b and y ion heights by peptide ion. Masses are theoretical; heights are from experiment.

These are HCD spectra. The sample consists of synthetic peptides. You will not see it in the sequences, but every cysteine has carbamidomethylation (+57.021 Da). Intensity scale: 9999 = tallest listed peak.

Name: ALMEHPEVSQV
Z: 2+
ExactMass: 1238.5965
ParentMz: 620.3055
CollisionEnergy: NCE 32
peaks:
  118.086: 3200  # y1
  185.128: 4299  # b2
  246.145: 1200  # y2
  333.177: 700  # y3
  404.687: 700  # b7^2
  432.245: 200  # y4
  445.212: 800  # b4
  454.221: 500  # b8^2
  497.737: 500  # b9^2
  582.270: 9999  # b5
  658.341: 1300  # y6
  679.323: 800  # b6
  795.400: 300  # y7
  808.366: 7299  # b7
  907.434: 8398  # b8
  924.442: 400  # y8
  994.466: 4899  # b9
  1055.483: 1800  # y9
  1122.525: 2300  # b10

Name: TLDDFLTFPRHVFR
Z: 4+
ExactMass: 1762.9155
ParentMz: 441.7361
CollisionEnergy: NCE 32
peaks:
  175.119: 1100  # y1
  215.139: 1000  # b2
  322.187: 300  # y2
  330.166: 300  # b3
  406.238: 3100  # y6^2
  421.256: 200  # y3
  445.193: 700  # b4
  479.772: 2500  # y7^2
  530.296: 9999  # y8^2
  558.315: 600  # y4
  586.838: 4499  # y9^2
  592.261: 400  # b5
  660.372: 3000  # y10^2
  717.886: 900  # y11^2
  775.399: 800  # y12^2

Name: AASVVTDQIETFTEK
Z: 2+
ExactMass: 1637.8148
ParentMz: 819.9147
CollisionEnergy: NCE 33
peaks:
  143.081: 5151  # b2
  147.113: 1666  # y1
  230.114: 9999  # b3
  276.155: 1666  # y2
  329.182: 6362  # b4
  377.203: 4848  # y3
  428.250: 1212  # b5
  524.271: 4394  # y4
  529.298: 606  # b6
  625.319: 6513  # y5
  644.325: 152  # b7
  754.362: 5605  # y6
  772.384: 303  # b8
  867.446: 3181  # y7
  995.504: 2273  # y8
  1110.531: 3940  # y9
  1211.579: 9999  # y10
  1310.647: 5756  # y11
  1409.716: 454  # y12
  1496.748: 303  # y13

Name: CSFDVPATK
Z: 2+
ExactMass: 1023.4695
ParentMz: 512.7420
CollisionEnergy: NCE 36
peaks:
  147.113: 2300  # y1
  248.070: 1899  # b2
  248.160: 3100  # y2
  319.198: 700  # y3
  395.138: 300  # b3
  416.250: 9999  # y4
  510.165: 700  # b4
  515.319: 2400  # y5
  630.346: 1700  # y6
  777.414: 1600  # y7
  864.446: 1000  # y8

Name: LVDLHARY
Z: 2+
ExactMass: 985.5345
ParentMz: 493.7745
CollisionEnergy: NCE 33
peaks:
  182.081: 800  # y1
  213.160: 1400  # b2
  273.643: 1400  # y4^2
  328.187: 1999  # b3
  330.185: 1400  # y5^2
  338.182: 600  # y2
  387.698: 1800  # y6^2
  403.238: 100  # b7^2
  409.219: 2199  # y3
  437.233: 1899  # y7^2
  546.278: 4099  # y4
  578.330: 100  # b5
  659.362: 3100  # y5
  774.389: 9999  # y6
  873.458: 1700  # y7